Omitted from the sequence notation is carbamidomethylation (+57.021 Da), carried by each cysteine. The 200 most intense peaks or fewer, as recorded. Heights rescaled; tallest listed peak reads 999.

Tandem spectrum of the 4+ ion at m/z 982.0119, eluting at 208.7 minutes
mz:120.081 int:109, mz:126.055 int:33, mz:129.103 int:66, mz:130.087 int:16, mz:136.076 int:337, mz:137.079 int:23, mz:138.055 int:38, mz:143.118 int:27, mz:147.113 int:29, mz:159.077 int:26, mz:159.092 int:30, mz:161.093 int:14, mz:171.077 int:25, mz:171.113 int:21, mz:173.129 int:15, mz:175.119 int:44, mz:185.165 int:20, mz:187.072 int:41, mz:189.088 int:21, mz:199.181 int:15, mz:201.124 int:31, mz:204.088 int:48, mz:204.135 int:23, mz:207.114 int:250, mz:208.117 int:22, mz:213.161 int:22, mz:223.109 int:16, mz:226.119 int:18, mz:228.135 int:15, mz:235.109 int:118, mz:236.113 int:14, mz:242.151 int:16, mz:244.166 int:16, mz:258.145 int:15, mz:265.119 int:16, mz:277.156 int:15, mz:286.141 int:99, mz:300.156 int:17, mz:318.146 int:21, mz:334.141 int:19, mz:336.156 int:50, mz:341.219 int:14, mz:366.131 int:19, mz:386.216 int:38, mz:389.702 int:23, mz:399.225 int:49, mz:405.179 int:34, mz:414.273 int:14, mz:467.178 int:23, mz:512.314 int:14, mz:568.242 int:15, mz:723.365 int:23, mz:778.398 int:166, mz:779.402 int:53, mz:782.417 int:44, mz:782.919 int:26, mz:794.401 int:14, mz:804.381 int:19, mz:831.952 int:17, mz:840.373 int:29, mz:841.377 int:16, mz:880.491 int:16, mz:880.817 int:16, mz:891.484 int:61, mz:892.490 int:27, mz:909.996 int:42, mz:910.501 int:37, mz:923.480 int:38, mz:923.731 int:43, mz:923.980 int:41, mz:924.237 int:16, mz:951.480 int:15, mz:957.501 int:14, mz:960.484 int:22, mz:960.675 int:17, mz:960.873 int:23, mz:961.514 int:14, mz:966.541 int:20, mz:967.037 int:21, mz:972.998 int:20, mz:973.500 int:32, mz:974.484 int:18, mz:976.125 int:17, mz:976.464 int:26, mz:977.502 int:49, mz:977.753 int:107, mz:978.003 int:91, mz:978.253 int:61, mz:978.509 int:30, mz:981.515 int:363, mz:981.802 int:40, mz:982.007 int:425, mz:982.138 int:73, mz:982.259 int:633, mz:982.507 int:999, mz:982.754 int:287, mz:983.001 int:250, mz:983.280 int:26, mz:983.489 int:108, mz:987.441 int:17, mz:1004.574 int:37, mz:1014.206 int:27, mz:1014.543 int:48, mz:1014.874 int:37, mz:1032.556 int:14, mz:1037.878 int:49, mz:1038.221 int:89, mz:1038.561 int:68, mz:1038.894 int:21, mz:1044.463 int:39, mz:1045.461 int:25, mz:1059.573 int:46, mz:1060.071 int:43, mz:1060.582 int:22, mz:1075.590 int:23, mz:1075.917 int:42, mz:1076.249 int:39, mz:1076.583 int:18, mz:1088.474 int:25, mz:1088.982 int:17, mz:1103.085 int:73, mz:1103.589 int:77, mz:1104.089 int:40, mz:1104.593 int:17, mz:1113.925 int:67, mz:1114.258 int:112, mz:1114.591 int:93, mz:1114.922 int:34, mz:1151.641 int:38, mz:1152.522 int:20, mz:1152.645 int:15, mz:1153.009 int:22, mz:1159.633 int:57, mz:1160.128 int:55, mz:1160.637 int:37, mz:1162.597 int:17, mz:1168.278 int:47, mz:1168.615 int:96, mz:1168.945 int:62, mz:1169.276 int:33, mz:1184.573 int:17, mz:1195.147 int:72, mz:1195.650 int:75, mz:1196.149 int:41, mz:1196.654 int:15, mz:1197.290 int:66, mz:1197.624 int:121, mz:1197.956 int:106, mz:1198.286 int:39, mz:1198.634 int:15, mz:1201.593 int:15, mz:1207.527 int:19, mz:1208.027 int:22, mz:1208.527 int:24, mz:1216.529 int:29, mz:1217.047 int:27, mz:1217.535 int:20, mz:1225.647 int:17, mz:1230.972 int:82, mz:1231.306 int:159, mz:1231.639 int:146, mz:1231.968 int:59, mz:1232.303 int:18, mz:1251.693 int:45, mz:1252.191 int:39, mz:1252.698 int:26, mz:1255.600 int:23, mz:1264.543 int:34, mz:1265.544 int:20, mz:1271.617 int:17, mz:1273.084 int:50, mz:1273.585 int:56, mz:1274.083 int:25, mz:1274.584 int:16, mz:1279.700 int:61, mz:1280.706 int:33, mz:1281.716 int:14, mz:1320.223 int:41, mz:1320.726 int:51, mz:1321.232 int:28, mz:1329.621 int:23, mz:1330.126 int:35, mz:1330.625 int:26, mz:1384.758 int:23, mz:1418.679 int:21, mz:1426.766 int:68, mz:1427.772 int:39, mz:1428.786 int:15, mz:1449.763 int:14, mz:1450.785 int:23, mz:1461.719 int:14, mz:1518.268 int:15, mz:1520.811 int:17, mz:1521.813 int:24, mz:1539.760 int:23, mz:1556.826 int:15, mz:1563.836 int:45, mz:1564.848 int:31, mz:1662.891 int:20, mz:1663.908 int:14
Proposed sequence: AYTSYDIACLQHLALSGELGVVHFQFILPTGHPNR (prob. 0.99)
Mods: only the fixed ones
Calculated monoisotopic mass: 3923.9781 Da
Precursor error: +10.3 ppm
Peak assignments:
y1 175.119
y3 386.216
y7 778.398
y7^2+ 389.702
y8 891.484
y9 1004.574
y10 1151.641
y11 1279.700
y12 1426.766
y13 1563.836
y13^2+ 782.417
y14 1662.891
y14^2+ 831.952
y16^2+ 909.996
y17^2+ 966.541
y19^2+ 1059.573
y20^2+ 1103.085
y21^2+ 1159.633
y22^2+ 1195.147
y23^2+ 1251.693
y24^2+ 1320.223
y24^3+ 880.491
y26^3+ 960.873
y27^2+ 1520.811
y27^3+ 1014.206
y28^3+ 1037.878
y29^3+ 1075.590
y30^3+ 1113.925
y31^3+ 1168.278
y32^3+ 1197.290
y33^3+ 1230.972
y33^4+ 923.480
b2 235.109
b3 336.156
b14^2+ 804.381
b26^3+ 974.484
b3-H2O 318.146
b4-H2O 405.179
b5-H2O 568.242
a2 207.114
parent-H2O^4+ 977.502
parent-NH3^4+ 977.753
parent^4+ 982.007
LG-CO internal 143.118
TG internal 159.077
TS-CO internal 161.093
TS-H2O internal 171.077
LG internal 171.113
LS-CO internal 173.129
GE internal 187.072
TS internal 189.088
LS internal 201.124
LQ internal 242.151
LSG internal 258.145
YT internal 265.119
DIA internal 300.156
SYD internal 366.131
ELGV internal 399.225
TSYD internal 467.178
immonium F 120.081
immonium Y 136.076
immonium Y isotope 137.079
a2 isotope 208.117
b2 isotope 236.113
y7 isotope 779.402
y13^2+ isotope 782.919
y8 isotope 892.490
y16^2+ isotope 910.501
y33^4+ isotope 923.731
y33^4+ 2nd isotope 923.980
y33^4+ 3rd isotope 924.237
y17^2+ isotope 967.037
parent-NH3^4+ isotope 978.003
parent-NH3^4+ 2nd isotope 978.253
parent-NH3^4+ 3rd isotope 978.509
parent^4+ isotope 982.259
parent^4+ 2nd isotope 982.507
parent^4+ 3rd isotope 982.754
y27^3+ isotope 1014.543
y27^3+ 2nd isotope 1014.874
y28^3+ isotope 1038.221
y28^3+ 2nd isotope 1038.561
y28^3+ 3rd isotope 1038.894
y19^2+ isotope 1060.071
y19^2+ 2nd isotope 1060.582
y29^3+ isotope 1075.917
y29^3+ 2nd isotope 1076.249
y29^3+ 3rd isotope 1076.583
y20^2+ isotope 1103.589
y20^2+ 2nd isotope 1104.089
y20^2+ 3rd isotope 1104.593
y30^3+ isotope 1114.258
y30^3+ 2nd isotope 1114.591
y30^3+ 3rd isotope 1114.922
y10 isotope 1152.645
y21^2+ isotope 1160.128
y21^2+ 2nd isotope 1160.637
y31^3+ isotope 1168.615
y31^3+ 2nd isotope 1168.945
y31^3+ 3rd isotope 1169.276
y22^2+ isotope 1195.650
y22^2+ 2nd isotope 1196.149
y22^2+ 3rd isotope 1196.654
y32^3+ isotope 1197.624
y32^3+ 2nd isotope 1197.956
y32^3+ 3rd isotope 1198.286
y33^3+ isotope 1231.306
y33^3+ 2nd isotope 1231.639
y33^3+ 3rd isotope 1231.968
y23^2+ isotope 1252.191
y23^2+ 2nd isotope 1252.698
y11 isotope 1280.706
y11 2nd isotope 1281.716
y24^2+ isotope 1320.726
y24^2+ 2nd isotope 1321.232
y12 isotope 1427.772
y12 2nd isotope 1428.786
y13 isotope 1564.848
y14 isotope 1663.908

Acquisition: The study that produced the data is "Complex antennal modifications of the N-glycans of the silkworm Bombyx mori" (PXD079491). This one is from Bombyx mori. Digested with trypsin. Spectra were recorded on Q Exactive HF using HCD fragmentation.